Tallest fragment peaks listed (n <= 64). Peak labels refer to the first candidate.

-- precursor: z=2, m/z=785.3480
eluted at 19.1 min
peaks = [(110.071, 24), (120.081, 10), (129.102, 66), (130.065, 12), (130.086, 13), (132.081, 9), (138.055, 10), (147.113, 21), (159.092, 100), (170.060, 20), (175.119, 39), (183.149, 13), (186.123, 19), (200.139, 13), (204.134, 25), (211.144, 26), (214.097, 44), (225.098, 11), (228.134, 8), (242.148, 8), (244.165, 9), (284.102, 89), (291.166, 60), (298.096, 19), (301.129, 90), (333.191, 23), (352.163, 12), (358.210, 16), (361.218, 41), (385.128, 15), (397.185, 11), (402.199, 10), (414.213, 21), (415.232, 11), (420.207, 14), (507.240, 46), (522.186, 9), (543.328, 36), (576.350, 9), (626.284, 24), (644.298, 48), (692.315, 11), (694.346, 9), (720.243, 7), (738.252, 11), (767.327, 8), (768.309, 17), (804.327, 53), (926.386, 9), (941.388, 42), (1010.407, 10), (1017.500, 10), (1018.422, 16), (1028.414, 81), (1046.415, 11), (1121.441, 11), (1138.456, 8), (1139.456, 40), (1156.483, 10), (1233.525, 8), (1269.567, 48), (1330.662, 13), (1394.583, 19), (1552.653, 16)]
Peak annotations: 159.092 (Imm-W), 301.129 (b2+), 284.102 (b2-NH3+), 1028.414 (y9+), 129.102 (y1-H2O+), 291.166 (y3+), 804.327 (y7+), 1269.567 (y11+), 644.298 (y6+), 507.240 (y5+), 941.388 (y8+), 1139.456 (y10-NH3+), 204.134 (y2+), 110.071 (Imm-H), 626.284 (y6-H2O+), 414.213 (b3+), 147.113 (y1+), 298.096 (internal HC[Carbamidomethyl]), 186.123 (y2-H2O+), 385.128 (internal SHC[Carbamidomethyl]), 420.207 (y4+), 200.139 (internal NL-CO), 130.086 (y1-NH3+), 397.185 (b3-NH3+), 1046.415 (b8-NH3+), 225.098 (internal SH), 1156.483 (y10+), 402.199 (y4-H2O+), 1010.407 (y9-H2O+), 522.186 (internal SHC[Carbamidomethyl]H), 926.386 (b7+), 228.134 (internal NL), 242.148 (internal LQ)
Candidate peptides:
1. WNLQSHC[Carbamidomethyl]HSESGK: firm
Mods: carbamidomethylation on C7 | Chemical formula: C65H96N22O22S | Error: +1.5 ppm | Cleavages seen: 11 of 12

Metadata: The sample was prepared from Schistosoma mansoni. Recorded for this sample: material: male head; time: adult, 45 days after mouse infection; sex: male. The peptides result from digestion with trypsin.